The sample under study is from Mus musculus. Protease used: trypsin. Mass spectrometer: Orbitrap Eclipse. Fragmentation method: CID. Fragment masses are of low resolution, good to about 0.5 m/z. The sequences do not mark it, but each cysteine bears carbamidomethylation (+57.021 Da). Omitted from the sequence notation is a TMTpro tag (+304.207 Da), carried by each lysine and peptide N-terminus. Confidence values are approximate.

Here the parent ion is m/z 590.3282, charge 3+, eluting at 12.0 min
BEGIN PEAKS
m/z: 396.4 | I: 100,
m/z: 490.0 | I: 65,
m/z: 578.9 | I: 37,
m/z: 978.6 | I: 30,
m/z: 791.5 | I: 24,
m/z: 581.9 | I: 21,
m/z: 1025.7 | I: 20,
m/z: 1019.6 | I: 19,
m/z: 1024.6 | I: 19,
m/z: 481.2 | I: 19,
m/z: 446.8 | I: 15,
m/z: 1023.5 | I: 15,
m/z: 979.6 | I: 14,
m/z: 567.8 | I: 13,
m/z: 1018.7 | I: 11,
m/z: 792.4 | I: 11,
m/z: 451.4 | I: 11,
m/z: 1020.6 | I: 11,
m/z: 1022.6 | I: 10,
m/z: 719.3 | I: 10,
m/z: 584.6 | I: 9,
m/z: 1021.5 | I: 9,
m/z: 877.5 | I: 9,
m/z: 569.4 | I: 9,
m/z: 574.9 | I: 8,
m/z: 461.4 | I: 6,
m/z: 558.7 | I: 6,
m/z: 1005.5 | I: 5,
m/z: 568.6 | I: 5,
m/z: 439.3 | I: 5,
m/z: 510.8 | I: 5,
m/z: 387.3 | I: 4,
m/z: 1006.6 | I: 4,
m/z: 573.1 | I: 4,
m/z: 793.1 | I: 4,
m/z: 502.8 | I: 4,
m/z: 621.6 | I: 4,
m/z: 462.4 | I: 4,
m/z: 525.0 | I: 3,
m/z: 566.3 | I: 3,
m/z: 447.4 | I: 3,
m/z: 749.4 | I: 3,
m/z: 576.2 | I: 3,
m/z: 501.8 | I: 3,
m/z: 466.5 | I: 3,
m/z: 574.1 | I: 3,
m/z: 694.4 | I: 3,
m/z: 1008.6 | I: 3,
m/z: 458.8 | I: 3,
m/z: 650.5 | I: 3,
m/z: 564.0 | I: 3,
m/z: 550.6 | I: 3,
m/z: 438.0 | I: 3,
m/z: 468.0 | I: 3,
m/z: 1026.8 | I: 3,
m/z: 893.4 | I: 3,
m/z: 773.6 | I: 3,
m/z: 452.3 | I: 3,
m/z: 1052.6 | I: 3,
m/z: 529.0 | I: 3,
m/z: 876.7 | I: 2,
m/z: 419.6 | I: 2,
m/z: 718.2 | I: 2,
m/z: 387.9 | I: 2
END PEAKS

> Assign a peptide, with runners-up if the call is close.
ASSAQQTPQDK
Probability correct: 99%

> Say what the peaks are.
396.4 y4²⁺, 490.0 b7²⁺, 978.6 b7, 791.5 y4, 446.8 y5²⁺, 979.6 b7 iso1, 792.4 y4 iso1, 451.4 y1, 584.6 precursor-H2O³⁺, 877.5 b6, 574.9 y7²⁺, 439.3 b6²⁺, 510.8 y6²⁺, 566.3 y2, 749.4 b5, 694.4 y3, 452.3 y1 iso1

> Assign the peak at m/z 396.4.
The ion y4²⁺ accounts for m/z 396.4: the last 4 residues (PQDK), charge 2+.

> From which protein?
Molybdenum cofactor sulfurase (Mocos, Q14CH1), residues 548 to 558.

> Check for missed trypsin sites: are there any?
None present.